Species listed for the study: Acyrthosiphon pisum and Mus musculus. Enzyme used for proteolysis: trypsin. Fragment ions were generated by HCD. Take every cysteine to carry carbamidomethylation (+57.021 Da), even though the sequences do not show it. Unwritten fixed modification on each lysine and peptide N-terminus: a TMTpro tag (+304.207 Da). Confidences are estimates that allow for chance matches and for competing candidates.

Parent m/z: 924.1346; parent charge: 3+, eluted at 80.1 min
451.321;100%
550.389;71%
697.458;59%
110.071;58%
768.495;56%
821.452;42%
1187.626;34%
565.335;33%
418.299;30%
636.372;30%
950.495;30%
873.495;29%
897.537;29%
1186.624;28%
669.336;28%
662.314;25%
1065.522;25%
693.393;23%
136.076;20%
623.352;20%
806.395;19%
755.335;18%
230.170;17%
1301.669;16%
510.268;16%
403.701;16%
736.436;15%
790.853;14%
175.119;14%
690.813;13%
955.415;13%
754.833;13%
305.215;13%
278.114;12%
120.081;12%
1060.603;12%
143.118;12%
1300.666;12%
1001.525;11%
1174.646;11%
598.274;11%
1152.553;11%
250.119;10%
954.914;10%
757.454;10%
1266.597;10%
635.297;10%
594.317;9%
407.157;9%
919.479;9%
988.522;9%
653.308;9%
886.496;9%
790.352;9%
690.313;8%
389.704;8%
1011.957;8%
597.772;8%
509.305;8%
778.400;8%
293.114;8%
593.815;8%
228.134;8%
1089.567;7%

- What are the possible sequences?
  LM(ox)AGQEDSNGCINYEAFVK (90%)

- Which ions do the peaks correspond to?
  imm F 120.081 | imm Y 136.076 | int IN 228.134 | int NY-CO 250.119 | int NY 278.114 | int YE 293.114 | whole tag 305.215 | int NYE 407.157 | b1 418.299 | y1 451.321 | y2 550.389 | b2 565.335 | b3 636.372 | b4 693.393 | y3 697.458 | b5-CH4SO 757.454 | y4 768.495 | b5 821.452 | b6-CH4SO 886.496 | y5 897.537 | b6 950.495 | b7-CH4SO 1001.525 | y6 1060.603 | b7 1065.522 | b8 1152.553 | y7 1174.646 | b9 1266.597

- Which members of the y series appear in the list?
  y1, y2, y3, y4, y5, y6 and y7.